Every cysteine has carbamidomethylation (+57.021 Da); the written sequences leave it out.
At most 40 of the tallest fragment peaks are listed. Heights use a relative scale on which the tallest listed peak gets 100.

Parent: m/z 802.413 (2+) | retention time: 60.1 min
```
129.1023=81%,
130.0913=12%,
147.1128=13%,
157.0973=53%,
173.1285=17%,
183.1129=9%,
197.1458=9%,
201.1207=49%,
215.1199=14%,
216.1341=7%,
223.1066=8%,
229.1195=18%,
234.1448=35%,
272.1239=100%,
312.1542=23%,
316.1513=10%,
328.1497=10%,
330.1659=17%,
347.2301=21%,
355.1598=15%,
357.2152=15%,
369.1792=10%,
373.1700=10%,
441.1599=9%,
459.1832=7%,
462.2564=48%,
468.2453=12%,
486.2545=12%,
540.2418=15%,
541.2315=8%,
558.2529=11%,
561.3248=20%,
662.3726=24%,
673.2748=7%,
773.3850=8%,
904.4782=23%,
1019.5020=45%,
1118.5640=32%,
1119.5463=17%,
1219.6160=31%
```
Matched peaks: 147.1128 (y1), 234.1448 (y2), 347.2301 (y3), 462.2564 (y4), 561.3248 (y5), 662.3726 (y6), 904.4782 (y8), 1019.5020 (y9), 1118.5640 (y10), 1219.6160 (y11), 157.0973 (b2), 272.1239 (b3), 486.2545 (b5), 216.1341 (y2-H2O), 468.2453 (b5-H2O), 129.1023 (a2), 229.1195 (internal DL), 312.1542 (internal DLT-H2O), 316.1513 (internal TVD), 330.1659 (internal DLT), 459.1832 (internal DNQT)
Possible identities:
- GVDLTVDNQTVDLSK	confident, 99%
PTMs: none | Molecular formula: C67H114N18O27 | Share of listed intensity explained: 71% | Bonds covered: 12 of 14 | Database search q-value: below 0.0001 | Protein's organism: Streptococcus pneumoniae | Residues whose order the peaks leave open: G1-V2, N8-Q9

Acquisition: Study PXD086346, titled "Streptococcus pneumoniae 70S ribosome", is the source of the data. The origin of the sample is Streptococcus pneumoniae TIGR4. The sample: strain: TIGR4; material: purified 70S ribosome; genotype: wild type; extract: in-gel trypsin digest, three gel slices. Proteins were proteolysed with trypsin. For these measurements the instrument was Q Exactive HF.